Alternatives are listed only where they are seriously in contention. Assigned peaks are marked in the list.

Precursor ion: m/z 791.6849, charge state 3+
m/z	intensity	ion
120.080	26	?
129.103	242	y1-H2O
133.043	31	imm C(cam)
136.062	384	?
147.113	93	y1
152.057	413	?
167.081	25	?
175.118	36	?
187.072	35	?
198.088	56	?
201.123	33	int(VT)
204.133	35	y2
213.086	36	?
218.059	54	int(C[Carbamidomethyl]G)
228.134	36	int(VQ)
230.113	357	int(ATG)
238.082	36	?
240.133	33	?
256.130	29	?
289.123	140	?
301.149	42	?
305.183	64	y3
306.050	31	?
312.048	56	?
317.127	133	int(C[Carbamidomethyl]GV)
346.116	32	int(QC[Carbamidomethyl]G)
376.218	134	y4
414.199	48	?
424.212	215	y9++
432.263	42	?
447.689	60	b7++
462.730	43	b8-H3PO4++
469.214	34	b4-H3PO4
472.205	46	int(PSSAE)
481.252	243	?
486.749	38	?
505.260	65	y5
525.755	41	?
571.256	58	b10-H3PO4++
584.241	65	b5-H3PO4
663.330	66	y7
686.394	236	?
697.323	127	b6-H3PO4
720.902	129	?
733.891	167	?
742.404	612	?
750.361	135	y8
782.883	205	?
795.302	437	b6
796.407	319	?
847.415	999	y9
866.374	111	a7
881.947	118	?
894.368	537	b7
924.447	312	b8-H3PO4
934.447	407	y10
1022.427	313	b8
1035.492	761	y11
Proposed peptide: RQDS[Phospho]DLVQC[Carbamidomethyl]GVTSPSSAEATGK, confident
Modified residues: phosphorylation on S4 and carbamidomethylation on C9
Error: +0.6 ppm
Matched intensity: 63%
Backbone bonds with an ion: 13 of 21
Neutral mass: 2372.033 Da
Stretches of unproven order: R1-L6, C9-V11, S16-A17

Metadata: The specimen is from Homo sapiens. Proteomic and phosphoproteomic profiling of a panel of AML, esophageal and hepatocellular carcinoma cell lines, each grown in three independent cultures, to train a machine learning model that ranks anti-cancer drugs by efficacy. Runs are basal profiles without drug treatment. Digestion protease: trypsin. The peptides were measured on Q Exactive Plus.